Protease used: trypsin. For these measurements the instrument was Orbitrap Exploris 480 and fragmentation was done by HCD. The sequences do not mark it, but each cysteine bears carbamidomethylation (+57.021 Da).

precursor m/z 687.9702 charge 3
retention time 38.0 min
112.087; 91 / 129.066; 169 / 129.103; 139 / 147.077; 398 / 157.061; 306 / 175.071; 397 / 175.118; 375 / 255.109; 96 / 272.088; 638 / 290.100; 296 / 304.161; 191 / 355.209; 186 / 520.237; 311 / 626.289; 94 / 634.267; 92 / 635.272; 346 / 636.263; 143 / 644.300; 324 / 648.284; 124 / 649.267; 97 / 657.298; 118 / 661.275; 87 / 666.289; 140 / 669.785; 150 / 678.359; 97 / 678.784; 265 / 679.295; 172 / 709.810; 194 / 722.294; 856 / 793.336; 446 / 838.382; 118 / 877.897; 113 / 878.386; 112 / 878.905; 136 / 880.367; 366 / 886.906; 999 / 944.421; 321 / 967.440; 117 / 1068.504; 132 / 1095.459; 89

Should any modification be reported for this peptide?
Negative.

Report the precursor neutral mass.
Mass (neutral) 2060.889 Da, computed as (m/z − 1.00728) × 3.

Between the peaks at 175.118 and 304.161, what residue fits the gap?
Between the peaks lies a gap of 129.043, matching glutamate (E), for which the residue mass is 129.043.

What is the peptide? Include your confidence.
SSDPTRPPETNSASDSEER
Certainty: 99%

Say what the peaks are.
y1	175.118
y2	304.161
y4	520.237
y5	635.272
y6	722.294
y7	793.336
y8	880.367
y10	1095.459
y12(2+)	661.275
y13(2+)	709.810
y15(2+)	838.382
y16(2+)	886.906
y17(2+)	944.421
b2	175.071
b3	290.100
b6	644.300
b9	967.440
b10	1068.504
y16-18(2+)	877.897
y16-17(2+)	878.386
b2-18	157.061
b3-18	272.088
b6-18	626.289
a2	147.077
internal-PTR	355.209
internal-PTRPPE	678.359
imm R-17	112.087

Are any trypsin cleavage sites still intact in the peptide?
No missed sites.

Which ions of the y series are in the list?
y1, y2, y4, y5, y6, y7, y8, y10, y12, y13, y15, y16 and y17.

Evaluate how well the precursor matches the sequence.
theoretical_mz=687.9700; error=+0.2 ppm.